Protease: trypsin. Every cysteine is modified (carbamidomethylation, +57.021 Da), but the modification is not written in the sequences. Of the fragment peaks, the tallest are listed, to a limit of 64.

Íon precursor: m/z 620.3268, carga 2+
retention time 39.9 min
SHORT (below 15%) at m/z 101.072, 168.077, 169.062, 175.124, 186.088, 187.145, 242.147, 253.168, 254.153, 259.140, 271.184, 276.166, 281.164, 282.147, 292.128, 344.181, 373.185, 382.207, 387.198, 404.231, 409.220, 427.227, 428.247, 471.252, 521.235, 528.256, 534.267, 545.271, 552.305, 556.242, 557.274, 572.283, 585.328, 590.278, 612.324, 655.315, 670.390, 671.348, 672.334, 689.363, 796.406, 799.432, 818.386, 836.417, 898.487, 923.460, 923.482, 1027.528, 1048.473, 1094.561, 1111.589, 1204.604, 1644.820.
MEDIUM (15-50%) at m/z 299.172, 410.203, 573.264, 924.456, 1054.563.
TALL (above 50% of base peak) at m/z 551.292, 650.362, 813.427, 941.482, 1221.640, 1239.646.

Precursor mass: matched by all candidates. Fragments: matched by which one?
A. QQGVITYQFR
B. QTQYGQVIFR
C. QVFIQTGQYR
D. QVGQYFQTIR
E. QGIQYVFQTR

Choose E, QGIQYVFQTR. Match counts for b and y ions: 1 for A, 2 for B, 1 for C, 1 for D and 14 for E.

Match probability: 99%
Fragment assignments: y2 at 276.166 | y3 at 404.231 | y4 at 551.292 | y5 at 650.362 | y6 at 813.427 | y7 at 941.482 | y7++ at 471.252 | y8 at 1054.563 | y9 at 1111.589 | b2 at 186.088 | b3 at 299.172 | b4 at 427.227 | b6 at 689.363 | b7 at 836.417 | y2-NH3 at 259.140 | y3-NH3 at 387.198 | y4-NH3 at 534.267 | y6-NH3 at 796.406 | y7-H2O at 923.482 | y7-NH3 at 924.456 | y9-NH3 at 1094.561 | b2-H2O at 168.077 | b2-NH3 at 169.062 | b3-H2O at 281.164 | b3-NH3 at 282.147 | b4-H2O at 409.220 | b4-NH3 at 410.203 | b5-H2O at 572.283 | b5-NH3 at 573.264 | b6-H2O at 671.348 | b6-NH3 at 672.334 | a1 at 101.072 | parent at 1239.646 | internal QY at 292.128